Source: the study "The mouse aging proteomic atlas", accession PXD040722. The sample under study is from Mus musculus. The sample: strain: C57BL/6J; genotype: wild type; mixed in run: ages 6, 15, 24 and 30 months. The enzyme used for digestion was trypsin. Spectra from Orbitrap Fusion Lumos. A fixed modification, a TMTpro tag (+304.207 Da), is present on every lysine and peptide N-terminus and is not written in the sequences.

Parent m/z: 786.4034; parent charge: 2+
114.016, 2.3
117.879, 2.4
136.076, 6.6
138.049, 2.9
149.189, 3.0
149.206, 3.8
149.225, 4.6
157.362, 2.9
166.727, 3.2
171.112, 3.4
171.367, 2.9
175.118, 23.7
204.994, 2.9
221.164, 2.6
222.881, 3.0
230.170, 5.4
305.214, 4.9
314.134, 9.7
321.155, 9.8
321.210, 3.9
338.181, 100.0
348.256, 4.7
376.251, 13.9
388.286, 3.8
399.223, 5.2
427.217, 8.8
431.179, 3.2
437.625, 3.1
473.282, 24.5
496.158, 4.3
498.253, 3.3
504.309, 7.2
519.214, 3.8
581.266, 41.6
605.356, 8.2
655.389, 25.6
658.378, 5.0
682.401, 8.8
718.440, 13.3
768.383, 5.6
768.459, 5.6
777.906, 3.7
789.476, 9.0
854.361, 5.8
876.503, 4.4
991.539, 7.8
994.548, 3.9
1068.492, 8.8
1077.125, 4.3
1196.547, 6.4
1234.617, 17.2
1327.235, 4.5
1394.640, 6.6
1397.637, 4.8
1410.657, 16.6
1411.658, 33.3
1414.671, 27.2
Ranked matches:
  AQTLASDQDYR, very high
Modifications: only the fixed ones | Theoretical neutral mass: 1570.7912 Da | Error: +0.7 ppm | Explained intensity: 52% | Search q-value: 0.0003 | Organism: Mus musculus | Measured neutral mass: 1570.792 Da
What each peak is:
- Imm-Y, 136.076
- y1, 175.118
- whole tag, 305.214
- y2-NH3, 321.155
- y2, 338.181
- a1, 348.256
- b1, 376.251
- b2, 504.309
- y4, 581.266
- b3, 605.356
- b4, 718.440
- b5, 789.476
- y7, 854.361
- b6, 876.503
- b7, 991.539
- y9, 1068.492
- y10, 1196.547
- b9, 1234.617